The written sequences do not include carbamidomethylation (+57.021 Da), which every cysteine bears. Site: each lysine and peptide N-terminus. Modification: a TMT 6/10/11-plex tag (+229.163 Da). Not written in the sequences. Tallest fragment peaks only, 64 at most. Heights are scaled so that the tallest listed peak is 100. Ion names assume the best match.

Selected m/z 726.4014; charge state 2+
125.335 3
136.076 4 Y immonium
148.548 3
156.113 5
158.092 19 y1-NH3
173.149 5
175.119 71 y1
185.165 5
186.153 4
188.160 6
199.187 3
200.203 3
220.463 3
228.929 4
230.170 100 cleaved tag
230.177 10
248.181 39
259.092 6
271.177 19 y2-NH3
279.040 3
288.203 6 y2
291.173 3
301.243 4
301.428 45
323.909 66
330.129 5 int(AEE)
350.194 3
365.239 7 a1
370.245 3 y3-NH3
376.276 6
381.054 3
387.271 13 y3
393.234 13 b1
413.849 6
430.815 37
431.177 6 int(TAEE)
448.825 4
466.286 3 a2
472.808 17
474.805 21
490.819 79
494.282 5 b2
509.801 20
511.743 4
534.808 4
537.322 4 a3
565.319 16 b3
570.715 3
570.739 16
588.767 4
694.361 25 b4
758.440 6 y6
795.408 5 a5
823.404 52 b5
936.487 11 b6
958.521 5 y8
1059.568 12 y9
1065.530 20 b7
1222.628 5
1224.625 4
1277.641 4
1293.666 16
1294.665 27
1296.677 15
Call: YTAEEIEVLR [secure, 99%]
Error: +0.8 ppm | Cleavages seen: 9 of 9 | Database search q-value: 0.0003 | Protein match: Calpain-7 (Capn7, Q9R1S8) | Location: 204-213 | Observed mass: 1450.788 Da

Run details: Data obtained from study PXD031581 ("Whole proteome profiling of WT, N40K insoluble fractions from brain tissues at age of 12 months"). Origin (species): Mus musculus. Sample details: run type: fraction series; material: hippocampus; time: 12 months of age; extract: RIPA-insoluble fraction (8 M urea, 2% SDS); tmt mix: wild type and N40K transgenic; fraction: 29. Digested with trypsin. Data were collected with HCD fragmentation on Q Exactive HF.